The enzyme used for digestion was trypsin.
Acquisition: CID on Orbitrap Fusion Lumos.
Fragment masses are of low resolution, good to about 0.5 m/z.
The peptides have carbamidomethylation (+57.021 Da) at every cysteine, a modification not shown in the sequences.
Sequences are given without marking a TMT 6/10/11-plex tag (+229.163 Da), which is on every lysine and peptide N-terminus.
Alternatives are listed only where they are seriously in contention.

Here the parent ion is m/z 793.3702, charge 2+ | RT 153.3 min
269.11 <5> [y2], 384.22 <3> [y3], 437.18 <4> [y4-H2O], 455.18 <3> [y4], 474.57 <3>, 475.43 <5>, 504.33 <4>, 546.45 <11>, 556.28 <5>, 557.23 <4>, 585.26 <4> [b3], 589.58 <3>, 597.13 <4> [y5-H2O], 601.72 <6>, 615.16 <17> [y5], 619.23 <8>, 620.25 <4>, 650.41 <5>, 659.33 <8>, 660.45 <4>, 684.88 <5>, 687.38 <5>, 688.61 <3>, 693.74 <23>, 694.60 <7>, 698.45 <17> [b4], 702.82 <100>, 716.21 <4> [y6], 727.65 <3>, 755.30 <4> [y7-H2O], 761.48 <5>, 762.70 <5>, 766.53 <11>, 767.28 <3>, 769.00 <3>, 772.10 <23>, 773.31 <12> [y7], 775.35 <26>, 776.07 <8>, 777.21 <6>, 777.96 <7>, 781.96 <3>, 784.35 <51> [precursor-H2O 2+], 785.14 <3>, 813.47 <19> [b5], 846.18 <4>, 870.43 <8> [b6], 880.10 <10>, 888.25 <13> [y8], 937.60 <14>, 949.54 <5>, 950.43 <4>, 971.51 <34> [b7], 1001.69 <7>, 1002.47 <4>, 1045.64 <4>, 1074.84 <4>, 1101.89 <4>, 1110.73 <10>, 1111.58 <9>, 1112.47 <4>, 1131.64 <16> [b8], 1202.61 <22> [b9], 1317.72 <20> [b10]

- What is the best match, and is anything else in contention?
  LQNLDGTCADSY
Reliability: confident
Next best: nothing close